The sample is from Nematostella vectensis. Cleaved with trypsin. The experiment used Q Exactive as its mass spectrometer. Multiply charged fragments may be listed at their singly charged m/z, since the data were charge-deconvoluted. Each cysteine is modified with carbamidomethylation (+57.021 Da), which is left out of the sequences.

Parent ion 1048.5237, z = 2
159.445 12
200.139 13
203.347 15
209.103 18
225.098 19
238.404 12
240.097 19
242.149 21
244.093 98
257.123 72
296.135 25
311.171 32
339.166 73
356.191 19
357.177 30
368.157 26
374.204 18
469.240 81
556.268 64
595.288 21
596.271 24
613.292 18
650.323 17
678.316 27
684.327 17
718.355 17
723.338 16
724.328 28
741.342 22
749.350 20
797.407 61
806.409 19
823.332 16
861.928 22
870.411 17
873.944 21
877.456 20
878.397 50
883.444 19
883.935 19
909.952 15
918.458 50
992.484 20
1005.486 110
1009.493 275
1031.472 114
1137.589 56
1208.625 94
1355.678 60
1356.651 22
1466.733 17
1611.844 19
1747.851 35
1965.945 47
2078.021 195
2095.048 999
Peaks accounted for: 469.24 -> y4, 556.27 -> y5, 684.33 -> y6, 797.41 -> y7, 1009.49 -> y9, 1137.59 -> y10, 1208.63 -> y11, 1355.68 -> y12, 1611.84 -> y14, 806.41 -> y14 2+, 244.09 -> b2, 357.18 -> b3, 613.29 -> b5, 741.34 -> b6, 650.32 -> b11 2+, 918.46 -> b16 2+, 992.48 -> y9-NH3, 1466.73 -> y13-NH3, 861.93 -> y15-NH3 2+, 339.17 -> b3-H2O, 595.29 -> b5-H2O, 596.27 -> b5-NH3, 723.34 -> b6-H2O, 724.33 -> b6-NH3, 870.41 -> b7-H2O, 1747.85 -> b15-NH3, 873.94 -> b15-H2O 2+, 909.95 -> b16-NH3 2+, 296.14 -> internal SHA, 356.19 -> internal NLQ, 678.32 -> internal PDIQSH
Peptide: ENLQQQFAKPDIQSHAEL, 99%
PTMs: none
Elemental formula: C91H142N26O31
Calculated mass: 2095.0334 Da
Mass error: -0.3 ppm
Explained intensity: 41%
Bond coverage: 13 of 17
From protein: procollagen-proline 3-dioxygenase (NEMVEDRAFT_v1g182009, A7RU51)
Taxon: Nematostella vectensis
Precursor neutral mass: 2095.033 Da
Order taken from the database: E1-N2, P10-D11, H15-A16, E17-L18